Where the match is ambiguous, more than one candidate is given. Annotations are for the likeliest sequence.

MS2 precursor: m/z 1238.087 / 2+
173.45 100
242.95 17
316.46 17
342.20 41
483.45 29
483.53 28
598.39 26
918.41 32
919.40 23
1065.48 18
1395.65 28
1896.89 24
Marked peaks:
918.41: y8
1896.89: y18
1065.48: y9
Peptide: AYSSAVGAGAFVSEIFGDEAEELR (very low); else AYSSAVGAGAFVSELFGDEAEELR (very low)
I/L variants: identical fragment masses.
Observed mass: 2474.159 Da

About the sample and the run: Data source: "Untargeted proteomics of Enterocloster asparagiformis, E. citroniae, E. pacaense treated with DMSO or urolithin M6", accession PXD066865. Experimental condition: material: cell lysate; treatment: vehicle (DMSO); time: 4 h. The digestion used trypsin. Mass spectrometer: Orbitrap Fusion.